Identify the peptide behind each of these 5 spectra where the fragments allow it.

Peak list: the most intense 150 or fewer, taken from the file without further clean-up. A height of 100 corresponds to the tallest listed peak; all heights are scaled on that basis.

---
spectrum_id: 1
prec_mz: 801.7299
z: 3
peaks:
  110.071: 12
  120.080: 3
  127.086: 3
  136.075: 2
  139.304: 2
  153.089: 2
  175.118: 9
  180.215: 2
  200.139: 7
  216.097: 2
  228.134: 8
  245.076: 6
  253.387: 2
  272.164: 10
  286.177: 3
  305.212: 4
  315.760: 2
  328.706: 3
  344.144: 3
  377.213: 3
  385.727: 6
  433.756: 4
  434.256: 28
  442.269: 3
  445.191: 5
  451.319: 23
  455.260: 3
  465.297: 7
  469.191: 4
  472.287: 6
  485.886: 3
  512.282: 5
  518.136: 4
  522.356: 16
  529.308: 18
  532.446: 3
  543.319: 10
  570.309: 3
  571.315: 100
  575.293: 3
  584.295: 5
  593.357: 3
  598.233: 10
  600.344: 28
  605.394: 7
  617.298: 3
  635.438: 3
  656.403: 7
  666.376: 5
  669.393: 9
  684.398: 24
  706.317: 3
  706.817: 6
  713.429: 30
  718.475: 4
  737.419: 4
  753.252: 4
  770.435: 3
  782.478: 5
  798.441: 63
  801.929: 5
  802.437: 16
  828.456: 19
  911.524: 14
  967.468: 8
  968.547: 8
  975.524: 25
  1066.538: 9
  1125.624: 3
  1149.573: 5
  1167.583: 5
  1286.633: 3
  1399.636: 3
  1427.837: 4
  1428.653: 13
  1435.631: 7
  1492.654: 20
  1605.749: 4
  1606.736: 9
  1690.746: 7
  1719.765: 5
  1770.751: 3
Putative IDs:
- [+304.2071]-EHINLGC[+45.9877]D[-18.0106]VDFDIAGPSIR (0.20)
- [+304.2071]-EHINLGC[+45.9877]DVD[-18.0106]FDIAGPSIR (0.20)
Same sequence; the site is what is uncertain.
Interpreted peaks for the first candidate:
imm H: 110.071
imm F: 120.080
y1+: 175.118
y4-NH3++: 228.134
cleaved tag: 305.212
b1+: 434.256
y4-NH3+: 455.260
y4+: 472.287
y5-NH3+: 512.282
y5+: 529.308
a2+: 543.319
b2+: 571.315
y6+: 600.344
a3+: 656.403
b3+: 684.398
b10-NH3++: 706.317
y7+: 713.429
b4+: 798.441
y8+: 828.456
b5+: 911.524
b6+: 968.547
y9+: 975.524
y12+: 1286.633
b10+: 1428.653
y13+: 1435.631
y14+: 1492.654
y15+: 1605.749
b12+: 1690.746
y16+: 1719.765

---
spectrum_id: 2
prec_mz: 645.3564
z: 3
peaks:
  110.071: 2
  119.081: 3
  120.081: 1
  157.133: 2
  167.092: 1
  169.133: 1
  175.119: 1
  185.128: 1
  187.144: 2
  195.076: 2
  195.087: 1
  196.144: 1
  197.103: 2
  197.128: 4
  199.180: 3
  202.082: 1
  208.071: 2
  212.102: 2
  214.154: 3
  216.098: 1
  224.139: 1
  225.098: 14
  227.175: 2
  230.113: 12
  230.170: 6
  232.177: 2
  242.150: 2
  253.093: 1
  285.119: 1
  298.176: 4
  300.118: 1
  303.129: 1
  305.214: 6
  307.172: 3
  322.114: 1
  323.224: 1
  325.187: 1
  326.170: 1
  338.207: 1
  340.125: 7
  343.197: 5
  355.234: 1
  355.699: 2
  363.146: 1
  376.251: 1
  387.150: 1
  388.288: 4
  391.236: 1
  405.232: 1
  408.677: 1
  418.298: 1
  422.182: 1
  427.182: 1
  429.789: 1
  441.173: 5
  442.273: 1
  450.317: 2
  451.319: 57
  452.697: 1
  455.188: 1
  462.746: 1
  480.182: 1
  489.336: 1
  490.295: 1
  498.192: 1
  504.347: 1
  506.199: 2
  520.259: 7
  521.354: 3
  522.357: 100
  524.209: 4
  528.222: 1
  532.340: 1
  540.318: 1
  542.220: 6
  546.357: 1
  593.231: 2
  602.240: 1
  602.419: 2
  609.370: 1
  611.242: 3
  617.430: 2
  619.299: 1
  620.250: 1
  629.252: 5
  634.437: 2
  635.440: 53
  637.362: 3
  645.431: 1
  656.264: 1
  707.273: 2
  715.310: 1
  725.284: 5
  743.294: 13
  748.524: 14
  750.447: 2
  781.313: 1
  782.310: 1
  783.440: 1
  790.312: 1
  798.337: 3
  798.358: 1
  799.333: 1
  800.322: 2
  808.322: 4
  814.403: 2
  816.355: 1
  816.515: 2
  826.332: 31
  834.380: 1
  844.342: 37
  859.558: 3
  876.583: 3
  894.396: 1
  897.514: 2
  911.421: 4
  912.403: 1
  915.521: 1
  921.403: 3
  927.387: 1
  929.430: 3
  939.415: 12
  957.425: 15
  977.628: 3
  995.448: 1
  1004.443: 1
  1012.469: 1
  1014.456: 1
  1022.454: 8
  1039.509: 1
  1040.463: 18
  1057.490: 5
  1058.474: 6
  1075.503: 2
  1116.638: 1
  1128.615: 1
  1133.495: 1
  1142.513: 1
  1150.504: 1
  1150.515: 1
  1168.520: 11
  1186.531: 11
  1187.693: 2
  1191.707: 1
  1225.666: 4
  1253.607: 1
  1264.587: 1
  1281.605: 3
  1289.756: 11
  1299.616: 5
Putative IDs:
- SHDTTSNTLTQLLAK[TMTpro] (0.99)
Mods: a TMTpro tag on K15
Elemental formula: C76[13C]7H141N21[15N]2O29
Backbone bonds with an ion: 13 of 14
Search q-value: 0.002
Species: Mus musculus
Interpreted peaks:
imm H: 110.071
int(LA-CO): 157.133
int(LA): 185.128
a2+: 197.103
int(LL-CO): 199.180
int(SN): 202.082
int(TQ-H2O): 212.102
int(QL-CO): 214.154
int(NT): 216.098
b2+: 225.098
int(LL): 227.175
int(TQ): 230.113
int(QL): 242.150
int(HD): 253.093
int(TSN-H2O): 285.119
int(TSN): 303.129
cleaved tag: 305.214
b3-H2O+: 322.114
int(LTQ-H2O): 325.187
b3+: 340.125
int(LTQ): 343.197
int(QLL): 355.234
b7-H2O++: 363.146
b4+: 441.173
y1+: 451.319
int(HDTT): 455.188
y2-H2O+: 504.347
y2+: 522.357
b5-H2O+: 524.209
b5+: 542.220
b6-H2O+: 611.242
y3-H2O+: 617.430
b6+: 629.252
y3+: 635.440
b7-H2O+: 725.284
b7+: 743.294
y4+: 748.524
b8-H2O+: 826.332
b8+: 844.342
y5-NH3+: 859.558
y5+: 876.583
a9+: 929.430
b9-H2O+: 939.415
b9+: 957.425
y6+: 977.628
b10-H2O+: 1040.463
b10+: 1058.474
b11-H2O+: 1168.520
b11+: 1186.531
b12-H2O+: 1281.605
b12+: 1299.616

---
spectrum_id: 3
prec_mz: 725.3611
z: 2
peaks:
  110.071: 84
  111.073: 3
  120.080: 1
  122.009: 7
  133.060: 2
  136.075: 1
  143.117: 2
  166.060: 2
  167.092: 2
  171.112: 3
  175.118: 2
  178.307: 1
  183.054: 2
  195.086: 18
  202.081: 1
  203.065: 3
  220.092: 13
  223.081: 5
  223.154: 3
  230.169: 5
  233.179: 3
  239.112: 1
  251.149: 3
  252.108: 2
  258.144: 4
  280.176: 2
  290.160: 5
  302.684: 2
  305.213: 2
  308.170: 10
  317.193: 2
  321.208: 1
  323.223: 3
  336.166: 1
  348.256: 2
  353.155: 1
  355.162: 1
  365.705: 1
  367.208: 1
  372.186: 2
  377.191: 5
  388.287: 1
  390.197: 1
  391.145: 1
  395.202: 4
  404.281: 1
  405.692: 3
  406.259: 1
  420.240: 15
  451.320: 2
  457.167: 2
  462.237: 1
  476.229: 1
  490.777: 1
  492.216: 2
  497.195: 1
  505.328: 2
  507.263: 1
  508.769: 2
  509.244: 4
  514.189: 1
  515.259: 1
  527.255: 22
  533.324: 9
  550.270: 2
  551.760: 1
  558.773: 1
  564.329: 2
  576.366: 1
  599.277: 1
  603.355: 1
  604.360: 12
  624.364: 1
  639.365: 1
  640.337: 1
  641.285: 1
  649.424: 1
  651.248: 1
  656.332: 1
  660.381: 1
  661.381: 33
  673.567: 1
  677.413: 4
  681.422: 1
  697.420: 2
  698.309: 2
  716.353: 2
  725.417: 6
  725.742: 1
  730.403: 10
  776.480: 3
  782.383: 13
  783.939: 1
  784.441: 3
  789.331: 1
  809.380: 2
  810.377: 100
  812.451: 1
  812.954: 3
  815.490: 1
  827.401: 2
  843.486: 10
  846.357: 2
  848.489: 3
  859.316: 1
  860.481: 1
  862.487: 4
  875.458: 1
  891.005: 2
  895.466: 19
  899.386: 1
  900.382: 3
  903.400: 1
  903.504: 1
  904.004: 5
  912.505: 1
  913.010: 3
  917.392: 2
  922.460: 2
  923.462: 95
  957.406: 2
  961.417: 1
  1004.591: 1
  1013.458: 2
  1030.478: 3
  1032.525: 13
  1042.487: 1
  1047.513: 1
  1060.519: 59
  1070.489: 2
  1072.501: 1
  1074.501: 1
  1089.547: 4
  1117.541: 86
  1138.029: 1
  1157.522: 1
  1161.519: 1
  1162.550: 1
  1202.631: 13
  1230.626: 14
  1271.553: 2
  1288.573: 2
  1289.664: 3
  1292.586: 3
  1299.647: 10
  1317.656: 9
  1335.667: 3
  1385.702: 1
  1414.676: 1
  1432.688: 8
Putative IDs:
- [+304.2071]-DLAGC[+45.9877]IHGLSN (0.90)
Species: Mus musculus
Interpreted peaks:
imm H: 110.071
imm H isotope: 111.073
int(GL-CO): 143.117
int(HG-CO): 167.092
int(GL): 171.112
int(HG): 195.086
y2-H2O+: 202.081
y2-NH3+: 203.065
y2+: 220.092
int(IH-CO): 223.154
int(IH): 251.149
int(GLS): 258.144
cleaved tag: 305.213
int(IHG): 308.170
y4-H2O+: 372.186
y4+: 390.197
int(LAGC[+45.9877]): 391.145
int(HGLS): 395.202
b1+: 420.240
int(GC[+45.9877]IH): 457.167
a2+: 505.328
y5-H2O+: 509.244
y5+: 527.255
b2+: 533.324
b8-H2O++: 550.270
a3+: 576.366
b3+: 604.360
y6+: 640.337
b4+: 661.381
p-H2O++: 716.353
a5+: 782.383
y7+: 789.331
b5+: 810.377
y8+: 846.357
a6+: 895.466
y9-H2O+: 899.386
y9+: 917.392
b6+: 923.462
y10-NH3+: 1013.458
y10+: 1030.478
a7+: 1032.525
b7+: 1060.519
a8+: 1089.547
b8+: 1117.541
a9+: 1202.631
b9+: 1230.626
a10+: 1289.664
b10-H2O+: 1299.647
b10+: 1317.656

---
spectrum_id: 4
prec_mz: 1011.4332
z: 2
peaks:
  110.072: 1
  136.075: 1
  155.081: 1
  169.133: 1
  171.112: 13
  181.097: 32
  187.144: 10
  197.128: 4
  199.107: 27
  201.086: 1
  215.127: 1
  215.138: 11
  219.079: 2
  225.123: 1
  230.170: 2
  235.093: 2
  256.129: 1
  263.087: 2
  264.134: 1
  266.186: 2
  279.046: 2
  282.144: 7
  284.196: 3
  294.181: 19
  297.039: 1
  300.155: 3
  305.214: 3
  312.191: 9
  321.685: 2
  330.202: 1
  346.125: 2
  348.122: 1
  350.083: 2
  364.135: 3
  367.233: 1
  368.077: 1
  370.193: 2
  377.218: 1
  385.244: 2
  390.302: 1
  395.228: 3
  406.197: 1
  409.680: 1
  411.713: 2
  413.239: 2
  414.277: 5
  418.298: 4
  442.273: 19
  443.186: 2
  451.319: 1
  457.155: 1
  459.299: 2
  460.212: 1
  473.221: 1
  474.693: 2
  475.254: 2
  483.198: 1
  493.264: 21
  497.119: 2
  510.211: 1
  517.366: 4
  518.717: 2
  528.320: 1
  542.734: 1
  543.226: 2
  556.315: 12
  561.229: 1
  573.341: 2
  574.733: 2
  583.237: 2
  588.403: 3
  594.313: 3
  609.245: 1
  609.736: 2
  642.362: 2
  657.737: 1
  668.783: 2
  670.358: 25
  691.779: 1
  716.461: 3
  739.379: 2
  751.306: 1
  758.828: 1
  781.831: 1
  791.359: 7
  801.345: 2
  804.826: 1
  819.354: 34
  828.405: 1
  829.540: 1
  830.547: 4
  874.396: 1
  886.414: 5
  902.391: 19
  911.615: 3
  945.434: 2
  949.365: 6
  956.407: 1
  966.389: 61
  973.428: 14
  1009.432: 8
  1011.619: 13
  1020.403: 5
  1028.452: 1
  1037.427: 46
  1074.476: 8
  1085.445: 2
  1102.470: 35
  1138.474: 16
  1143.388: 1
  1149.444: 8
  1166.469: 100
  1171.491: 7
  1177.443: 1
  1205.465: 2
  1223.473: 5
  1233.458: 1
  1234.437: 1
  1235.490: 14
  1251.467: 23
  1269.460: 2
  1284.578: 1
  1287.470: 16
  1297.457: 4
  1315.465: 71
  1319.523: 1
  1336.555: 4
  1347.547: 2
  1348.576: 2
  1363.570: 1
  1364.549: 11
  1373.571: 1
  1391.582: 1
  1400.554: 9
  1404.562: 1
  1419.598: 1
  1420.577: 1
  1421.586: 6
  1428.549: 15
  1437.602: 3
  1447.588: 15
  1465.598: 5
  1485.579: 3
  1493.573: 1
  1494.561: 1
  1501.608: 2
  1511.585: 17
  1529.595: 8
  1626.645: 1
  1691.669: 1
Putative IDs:
- [+304.2071]-HNNC[+45.9877]M[+15.9949]AEC[+45.9877]LTPTIY (0.90)
Species: Mus musculus
Interpreted peaks:
imm H: 110.072
imm Y: 136.075
int(TP-CO): 171.112
int(TP-H2O): 181.097
int(LT-CO): 187.144
int(LT-H2O): 197.128
int(TP): 199.107
int(AE): 201.086
int(LT): 215.138
int(M[+15.9949]A): 219.079
int(C[+45.9877]L-CO): 235.093
int(C[+45.9877]L): 263.087
int(EC[+45.9877]): 279.046
int(TPT-H2O): 282.144
int(LTP-H2O): 294.181
int(C[+45.9877]M[+15.9949]): 297.039
int(TPT): 300.155
cleaved tag: 305.214
int(LTP): 312.191
int(C[+45.9877]LT-H2O): 346.125
int(M[+15.9949]AE): 348.122
int(AEC[+45.9877]): 350.083
int(C[+45.9877]LT): 364.135
int(C[+45.9877]M[+15.9949]A): 368.077
int(LTPT): 413.239
a1+: 414.277
b1+: 442.273
y4-H2O+: 475.254
y4+: 493.264
int(C[+45.9877]M[+15.9949]AE): 497.119
a2+: 528.320
b2+: 556.315
b7-H2O++: 574.733
y5+: 594.313
a3+: 642.362
b3+: 670.358
a4+: 791.359
b4-H2O+: 801.345
b11-H2O++: 804.826
b4+: 819.354
b5-CH4SO+: 902.391
b5-NH3+: 949.365
b5+: 966.389
b6-CH4SO+: 973.428
a6+: 1009.432
b6-NH3+: 1020.403
b6+: 1037.427
b7-CH4SO+: 1102.470
a7+: 1138.474
b7-NH3+: 1149.444
b7+: 1166.469
b8-CH4SO+: 1251.467
a8+: 1287.470
b8-H2O+: 1297.457
b8+: 1315.465
b9-CH4SO+: 1364.549
a9+: 1400.554
b9+: 1428.549
b10-CH4SO+: 1465.598
a10+: 1501.608
b10-H2O+: 1511.585
b10+: 1529.595
b11+: 1626.645

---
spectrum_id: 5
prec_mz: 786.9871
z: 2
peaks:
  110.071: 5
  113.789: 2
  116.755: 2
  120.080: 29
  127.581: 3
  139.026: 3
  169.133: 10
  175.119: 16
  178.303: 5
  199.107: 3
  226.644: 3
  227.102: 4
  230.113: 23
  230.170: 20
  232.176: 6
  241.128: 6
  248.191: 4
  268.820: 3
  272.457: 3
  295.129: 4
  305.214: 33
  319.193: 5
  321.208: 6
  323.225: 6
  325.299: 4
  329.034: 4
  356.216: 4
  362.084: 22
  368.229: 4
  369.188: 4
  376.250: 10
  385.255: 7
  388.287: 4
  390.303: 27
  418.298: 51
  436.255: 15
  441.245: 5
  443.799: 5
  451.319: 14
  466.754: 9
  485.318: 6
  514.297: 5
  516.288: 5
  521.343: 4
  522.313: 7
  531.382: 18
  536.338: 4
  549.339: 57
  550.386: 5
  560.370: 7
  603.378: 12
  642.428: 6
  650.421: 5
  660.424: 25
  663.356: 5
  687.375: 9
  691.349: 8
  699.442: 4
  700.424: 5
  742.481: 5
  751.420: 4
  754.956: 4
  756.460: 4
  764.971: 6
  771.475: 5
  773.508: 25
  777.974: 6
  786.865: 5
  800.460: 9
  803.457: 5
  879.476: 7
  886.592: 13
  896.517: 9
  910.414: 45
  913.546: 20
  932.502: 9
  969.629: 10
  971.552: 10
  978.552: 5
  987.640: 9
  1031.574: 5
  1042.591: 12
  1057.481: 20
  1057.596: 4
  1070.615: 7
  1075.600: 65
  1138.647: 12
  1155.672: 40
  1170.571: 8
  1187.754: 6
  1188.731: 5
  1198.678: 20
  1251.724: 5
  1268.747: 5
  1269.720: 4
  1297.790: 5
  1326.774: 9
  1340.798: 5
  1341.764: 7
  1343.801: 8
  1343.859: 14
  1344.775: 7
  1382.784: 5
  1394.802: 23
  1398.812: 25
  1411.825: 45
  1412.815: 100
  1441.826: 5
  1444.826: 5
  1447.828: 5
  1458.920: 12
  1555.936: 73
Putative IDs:
- [TMTpro]-ILELLTVTRPN (0.99)
Mods: a TMTpro tag on the N-terminus
Elemental formula: C65[13C]7H126N16[15N]2O20
Backbone bonds with an ion: 8 of 10
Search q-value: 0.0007
Interpreted peaks:
y2+: 230.113
cleaved tag: 305.214
int(LEL): 356.216
y3-NH3+: 369.188
a1+: 390.303
b1+: 418.298
b2+: 531.382
b3+: 660.424
y6+: 687.375
b4+: 773.508
p-H2O++: 777.974
y7+: 800.460
b5+: 886.592
y8-NH3+: 896.517
y8+: 913.546
b6-H2O+: 969.629
b6+: 987.640
y9+: 1042.591
y10-NH3+: 1138.647
y10+: 1155.672
b8+: 1187.754
b9+: 1343.859

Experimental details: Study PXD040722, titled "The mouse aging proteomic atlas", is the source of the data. Sample: Mus musculus. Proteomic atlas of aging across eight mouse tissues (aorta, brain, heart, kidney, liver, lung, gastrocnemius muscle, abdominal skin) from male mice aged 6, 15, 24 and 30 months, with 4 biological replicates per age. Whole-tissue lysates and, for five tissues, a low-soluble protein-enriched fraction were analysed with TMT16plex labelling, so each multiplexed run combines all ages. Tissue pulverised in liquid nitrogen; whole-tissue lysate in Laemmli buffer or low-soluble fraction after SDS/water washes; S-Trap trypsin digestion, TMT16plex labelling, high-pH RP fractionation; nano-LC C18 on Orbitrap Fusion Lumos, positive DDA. Digestion was done with trypsin. Acquisition instrument: Orbitrap Fusion Lumos.